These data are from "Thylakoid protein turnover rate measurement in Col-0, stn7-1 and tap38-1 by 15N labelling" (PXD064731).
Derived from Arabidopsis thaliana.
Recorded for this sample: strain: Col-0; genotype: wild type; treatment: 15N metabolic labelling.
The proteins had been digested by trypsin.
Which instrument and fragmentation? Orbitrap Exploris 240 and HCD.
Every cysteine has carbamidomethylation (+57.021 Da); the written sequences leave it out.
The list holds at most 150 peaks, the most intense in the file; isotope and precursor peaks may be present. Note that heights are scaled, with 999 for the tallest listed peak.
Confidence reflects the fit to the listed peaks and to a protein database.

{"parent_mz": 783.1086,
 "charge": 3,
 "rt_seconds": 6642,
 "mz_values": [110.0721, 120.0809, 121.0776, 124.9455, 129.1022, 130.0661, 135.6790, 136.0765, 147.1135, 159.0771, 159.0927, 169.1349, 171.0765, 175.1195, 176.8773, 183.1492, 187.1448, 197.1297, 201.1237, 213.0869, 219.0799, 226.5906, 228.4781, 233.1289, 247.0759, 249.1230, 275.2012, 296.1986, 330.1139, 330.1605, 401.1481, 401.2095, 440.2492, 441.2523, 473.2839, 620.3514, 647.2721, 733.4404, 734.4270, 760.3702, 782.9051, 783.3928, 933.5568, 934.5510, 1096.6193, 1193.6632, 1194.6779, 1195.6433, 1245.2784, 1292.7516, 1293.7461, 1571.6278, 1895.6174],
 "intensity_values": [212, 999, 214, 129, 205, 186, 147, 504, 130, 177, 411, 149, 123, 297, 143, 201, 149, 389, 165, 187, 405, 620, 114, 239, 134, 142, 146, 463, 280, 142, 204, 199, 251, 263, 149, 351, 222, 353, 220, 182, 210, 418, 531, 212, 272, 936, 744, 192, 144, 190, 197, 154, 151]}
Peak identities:
- y1+ +R, 175.1195
- y4+ +NLA, 473.2839
- y5+ +F, 620.3514
- y6+ +L, 733.4404
- y8+ +SI, 933.5568
- y9+ +Y, 1096.6193
- y10+ +P, 1193.6632
- y11+ +V, 1292.7516
- b2+ +DM, 247.0759
- b6+, 647.2721
- b3-H2O+, 330.1139
- b4-H2O+, 401.1481
- a2+, 219.0799
- internal PV-CO, 169.1349
- internal PV, 197.1297
- internal SI, 201.1237
- internal PVV, 296.1986
- imm F, 120.0809
- imm Y, 136.0765
- y11+ 13C, 1293.7461
Potential peptides:
  DMTALDIPVVVPYSILFNLAR: 0.90
Molecular formula: C109H175N25O30S | Intensity explained: 49% | Bond coverage: 10 of 20 | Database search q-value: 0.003 | From protein: Probable desiccation-related protein LEA14 (LEA14, O03983) | Position in protein: 86-106 | Taxon: Arabidopsis thaliana | Measured neutral mass: 2346.304 Da | Order not shown by the fragments: D1-M2, T3-D6, I7-V10, S14-I15, N18-A20